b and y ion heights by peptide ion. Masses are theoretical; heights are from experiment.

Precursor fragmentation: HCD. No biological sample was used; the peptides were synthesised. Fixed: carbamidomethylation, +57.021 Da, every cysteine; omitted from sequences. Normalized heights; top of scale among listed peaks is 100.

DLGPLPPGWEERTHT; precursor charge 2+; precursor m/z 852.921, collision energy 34
<pre>
229.118, 5 (b2)
257.124, 3 (y2)
286.140, 7 (b3)
358.172, 1 (y3)
383.193, 22 (b4)
496.277, 7 (b5)
508.233, 3 (y8++)
514.273, 5 (y4)
556.760, 27 (y9++)
593.329, 1 (b6)
605.286, 100 (y10++)
643.316, 6 (y5)
738.865, 1 (y13++)
772.358, 4 (y6)
958.438, 2 (y7)
1015.459, 8 (y8)
1062.526, 1 (b10)
1112.512, 20 (y9)
1191.568, 4 (b11)
1209.565, 39 (y10)
1322.649, 1 (y11)
</pre>

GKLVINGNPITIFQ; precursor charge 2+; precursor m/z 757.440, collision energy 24
<pre>
147.076, 42 (y1)
186.124, 3 (b2)
294.145, 100 (y2)
299.208, 2 (b3)
398.276, 7 (b4)
407.229, 11 (y3)
447.264, 1 (b9++)
503.806, 2 (b10++)
508.277, 12 (y4)
511.360, 10 (b5)
554.330, 12 (b11++)
610.872, 9 (b12++)
625.403, 3 (b6)
684.406, 10 (b13++)
718.413, 13 (y6)
796.468, 12 (b8)
889.478, 2 (y8)
1003.521, 4 (y9)
1006.604, 18 (b10)
1107.652, 20 (b11)
1116.605, 3 (y10)
1220.736, 58 (b12)
1367.805, 21 (b13)
</pre>

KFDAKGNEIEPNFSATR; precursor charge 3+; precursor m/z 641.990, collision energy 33
<pre>
175.119, 16 (y1)
276.171, 11 (b2)
347.204, 13 (y3)
381.201, 2 (b7++)
391.198, 7 (b3)
396.704, 43 (y7++)
434.236, 34 (y4)
445.722, 10 (b8++)
462.235, 10 (b4)
502.264, 5 (b9++)
566.785, 4 (b10++)
581.304, 25 (y5)
590.330, 6 (b5)
647.351, 2 (b6)
695.347, 23 (y6)
731.868, 2 (y13++)
761.394, 3 (b7)
767.386, 2 (y14++)
792.400, 100 (y7)
824.900, 2 (y15++)
875.426, 2 (b16++)
890.437, 9 (b8)
898.434, 2 (y16++)
921.442, 20 (y8)
1003.521, 3 (b9)
1034.526, 4 (y9)
1132.563, 5 (b10)
</pre>

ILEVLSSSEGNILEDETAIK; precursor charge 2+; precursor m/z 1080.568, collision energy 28
<pre>
147.113, 15 (y1)
227.175, 44 (b2)
331.234, 10 (y3)
356.218, 92 (b3)
432.282, 10 (y4)
455.286, 100 (b4)
561.324, 13 (y5)
568.370, 28 (b5)
805.394, 40 (y7)
918.478, 47 (y8)
1031.562, 17 (y9)
1145.605, 11 (y10)
1202.626, 53 (y11)
1242.658, 16 (b12)
1331.669, 40 (y12)
1418.701, 49 (y13)
1505.733, 51 (y14)
1592.765, 49 (y15)
</pre>

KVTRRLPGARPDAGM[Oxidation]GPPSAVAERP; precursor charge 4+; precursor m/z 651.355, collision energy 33
<pre>
116.071, 11 (y1)
272.172, 22 (y2)
449.937, 89 (b12+++)
462.251, 44 (y9++)
472.251, 22 (y4)
560.642, 22 (b16+++)
571.320, 33 (y5)
592.993, 33 (b17+++)
642.357, 33 (y6)
654.355, 22 (b19+++)
678.034, 22 (b20+++)
711.057, 11 (b21+++)
729.389, 33 (y7)
826.442, 100 (y8)
840.460, 11 (b16++)
923.495, 11 (y9)
</pre>

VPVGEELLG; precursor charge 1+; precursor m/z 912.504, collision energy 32
<pre>
189.123, 5 (y2)
197.128, 60 (b2)
296.197, 17 (b3)
302.207, 4 (y3)
353.218, 19 (b4)
431.250, 2 (y4)
482.261, 45 (b5)
611.304, 100 (b6)
617.314, 1 (y6)
716.383, 2 (y7)
724.388, 90 (b7)
813.435, 29 (y8)
837.472, 31 (b8)
</pre>

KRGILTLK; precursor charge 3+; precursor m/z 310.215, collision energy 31
<pre>
147.113, 100 (y1)
171.616, 3 (b3++)
181.126, 3 (y3++)
260.197, 49 (y2)
342.225, 12 (b3)
361.245, 51 (y3)
400.771, 7 (y7++)
455.309, 17 (b4)
474.329, 17 (y4)
568.393, 9 (b5)
669.441, 7 (b6)
</pre>

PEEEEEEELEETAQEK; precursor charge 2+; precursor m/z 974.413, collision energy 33
<pre>
147.113, 12 (y1)
227.103, 100 (b2)
276.155, 19 (y2)
356.145, 73 (b3)
404.214, 20 (y3)
475.251, 34 (y4)
485.188, 49 (b4)
576.299, 39 (y5)
614.230, 32 (b5)
705.341, 34 (y6)
743.273, 22 (b6)
834.384, 39 (y7)
861.365, 2 (y14++)
872.316, 18 (b7)
947.468, 35 (y8)
1001.358, 20 (b8)
1076.511, 29 (y9)
1114.442, 9 (b9)
1205.553, 28 (y10)
1243.485, 6 (b10)
1334.596, 26 (y11)
1372.527, 4 (b11)
1463.638, 17 (y12)
1473.575, 1 (b12)
1592.681, 12 (y13)
1721.724, 12 (y14)
1850.766, 3 (y15)
</pre>